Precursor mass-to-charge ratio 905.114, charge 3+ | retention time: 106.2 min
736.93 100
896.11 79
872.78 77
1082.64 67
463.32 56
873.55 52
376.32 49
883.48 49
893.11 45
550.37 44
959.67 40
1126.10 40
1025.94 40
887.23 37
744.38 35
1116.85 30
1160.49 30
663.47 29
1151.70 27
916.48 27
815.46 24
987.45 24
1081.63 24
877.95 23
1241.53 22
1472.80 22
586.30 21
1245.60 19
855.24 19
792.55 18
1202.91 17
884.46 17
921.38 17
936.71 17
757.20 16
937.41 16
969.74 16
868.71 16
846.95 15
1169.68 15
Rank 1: [TMT6plex]-C[Carbamidomethyl]AALVATAEENLC[Carbamidomethyl]C[Carbamidomethyl]EELSSK[TMT6plex]
Assignment confidence: very high, 99%
PTMs: a TMT 6/10/11-plex tag on the N-terminus, carbamidomethylation on C1, carbamidomethylation on C13, carbamidomethylation on C14 and a TMT 6/10/11-plex tag on K20; Elemental formula: C106[13C]8H191N27[15N]2O40S3; Calculated mass: 2712.3174 Da; Intensity explained: 53%; Protein match: Telomere-associated protein RIF1 (RIF1, Q5UIP0); Stretches of unproven order: C1-V5, N11-L12
Marked peaks: 376.32 = y1, 463.32 = y2, 550.37 = y3, 663.47 = y4, 736.93 = b12²⁺, 744.38 = b5, 792.55 = y5, 815.46 = b6, 916.48 = b7, 921.38 = y6, 987.45 = b8, 1025.94 = b16²⁺, 1081.63 = y7, 1082.64 = b17²⁺, 1126.10 = b18²⁺, 1160.49 = b19-H2O²⁺, 1169.68 = b19²⁺, 1241.53 = y8, 1245.60 = b10, 1472.80 = b12

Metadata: The analysed material came from Homo sapiens. Experimental condition: fraction: 18. Proteins were cut into peptides with trypsin. Acquisition: CID on Orbitrap Fusion Lumos. Low-resolution MS/MS; allow 0.5 m/z on fragment masses.